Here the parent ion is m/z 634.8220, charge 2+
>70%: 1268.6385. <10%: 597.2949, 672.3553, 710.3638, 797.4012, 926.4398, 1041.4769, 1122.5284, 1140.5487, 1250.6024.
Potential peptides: {"KVDESIESAYK": 0.99}
Mods: none
Molecular formula: C55H89N13O21
Theoretical neutral mass: 1267.6296 Da
Mass error: -0.1 ppm
Cleavages seen: 7 of 10
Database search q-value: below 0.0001
Order taken from the database: E7-Y10
Fragment ions: 1268.6385 (precursor) | 1041.4769 (y9) | 1140.5487 (y10) | 926.4398 (y8) | 797.4012 (y7) | 710.3638 (y6) | 1122.5284 (b10) | 597.2949 (y5) | 672.3553 (b6)

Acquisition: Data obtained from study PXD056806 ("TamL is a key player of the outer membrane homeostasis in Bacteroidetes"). The sample originates from Flavobacterium johnsoniae. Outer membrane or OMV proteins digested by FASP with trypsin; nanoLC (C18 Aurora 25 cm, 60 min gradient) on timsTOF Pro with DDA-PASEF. Experimental condition: medium: CYE medium. Peptides were produced with trypsin as the protease. Source instrument: timsTOF Pro.